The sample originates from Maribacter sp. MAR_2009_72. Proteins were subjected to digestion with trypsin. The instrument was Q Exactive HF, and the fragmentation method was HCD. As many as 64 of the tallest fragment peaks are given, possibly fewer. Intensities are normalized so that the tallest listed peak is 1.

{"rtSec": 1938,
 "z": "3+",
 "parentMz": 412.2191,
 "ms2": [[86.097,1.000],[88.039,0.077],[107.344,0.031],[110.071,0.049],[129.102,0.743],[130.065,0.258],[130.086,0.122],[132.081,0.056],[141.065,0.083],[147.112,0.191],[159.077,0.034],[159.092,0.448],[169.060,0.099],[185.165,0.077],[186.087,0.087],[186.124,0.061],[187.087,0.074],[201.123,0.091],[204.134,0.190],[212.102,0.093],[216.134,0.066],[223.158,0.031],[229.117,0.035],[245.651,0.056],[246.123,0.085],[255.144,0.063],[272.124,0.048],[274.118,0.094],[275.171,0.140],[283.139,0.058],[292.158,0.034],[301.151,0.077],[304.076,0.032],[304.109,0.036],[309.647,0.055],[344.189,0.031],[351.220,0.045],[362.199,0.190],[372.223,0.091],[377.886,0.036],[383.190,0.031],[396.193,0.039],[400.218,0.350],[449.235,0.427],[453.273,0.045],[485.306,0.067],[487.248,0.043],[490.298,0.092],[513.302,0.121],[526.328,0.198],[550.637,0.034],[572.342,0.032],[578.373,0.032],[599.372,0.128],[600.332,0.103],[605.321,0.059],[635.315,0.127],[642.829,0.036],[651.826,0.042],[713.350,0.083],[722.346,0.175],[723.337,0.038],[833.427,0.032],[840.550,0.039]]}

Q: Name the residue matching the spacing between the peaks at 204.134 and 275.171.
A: Gap of 71.037 observed, consistent with residue mass 71.037 for alanine (A).

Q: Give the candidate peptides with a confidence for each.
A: KGDVISWSSAGK, 99%

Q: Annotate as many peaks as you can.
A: 86.097 -> imm L/I | 129.102 -> y1-H2O | 159.092 -> imm W | 449.235 -> y5 | 400.218 -> b4 | 147.112 -> y1 | 204.134 -> y2 | 362.199 -> y4 | 722.346 -> y7 | 275.171 -> y3 | 635.315 -> y6 | 130.086 -> y1-NH3 | 513.302 -> b5 | 600.332 -> b6 | 274.118 -> internal-SW | 201.123 -> internal-IS | 372.223 -> a4 | 246.123 -> internal-SW-CO | 141.065 -> internal-SA-H2O | 301.151 -> b3 | 88.039 -> imm D | 485.306 -> a5 | 186.124 -> b2 | 283.139 -> b3-H2O | 309.647 -> y6-NH3^2 | 272.124 -> internal-GDV | 159.077 -> internal-SA | 292.158 -> b6-NH3^2 | 572.342 -> a6 | 344.189 -> y4-H2O | 383.190 -> b4-NH3

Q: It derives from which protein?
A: Small ribosomal subunit protein uS11 (rpsK, A0A1H4NCE1, Maribacter dokdonensis), residues 39 to 50; number of other genes with the same peptide: 1.